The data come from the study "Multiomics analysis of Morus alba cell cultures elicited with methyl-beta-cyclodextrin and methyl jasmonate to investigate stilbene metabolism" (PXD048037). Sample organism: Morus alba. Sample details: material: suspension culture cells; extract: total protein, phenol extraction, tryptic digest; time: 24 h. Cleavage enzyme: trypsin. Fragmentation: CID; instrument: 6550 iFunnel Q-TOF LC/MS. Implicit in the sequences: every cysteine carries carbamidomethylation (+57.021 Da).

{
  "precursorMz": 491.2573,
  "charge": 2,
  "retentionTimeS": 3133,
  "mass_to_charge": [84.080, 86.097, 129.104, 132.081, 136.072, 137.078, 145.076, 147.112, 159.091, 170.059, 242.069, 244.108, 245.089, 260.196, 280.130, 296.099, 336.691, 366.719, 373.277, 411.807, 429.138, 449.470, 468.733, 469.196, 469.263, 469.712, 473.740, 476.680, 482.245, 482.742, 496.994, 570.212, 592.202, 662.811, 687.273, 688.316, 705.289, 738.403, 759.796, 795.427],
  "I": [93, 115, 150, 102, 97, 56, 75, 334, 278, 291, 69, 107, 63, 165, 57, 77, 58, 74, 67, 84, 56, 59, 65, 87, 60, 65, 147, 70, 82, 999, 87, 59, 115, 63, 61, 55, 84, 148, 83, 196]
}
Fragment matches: 147.112 = y1 +K; 260.196 = y2 +L; 373.277 = y3 +L; 738.403 = y6 +SDY; 795.427 = y7 +G; 244.108 = b2 +WG; 482.245 = precursor-18(2+); 482.742 = precursor-17(2+); 84.080 = imm K-17; 86.097 = imm L/I; 159.091 = imm W
Sequence: WGSDYLLK
Confidence in the match: 99%
Modified residues: none
Formula: C47H68N10O13
Intensity explained: 51%
Bonds covered: 5 of 7
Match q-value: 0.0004
Observed mass: 980.500 Da
Stretches of unproven order: S3-Y5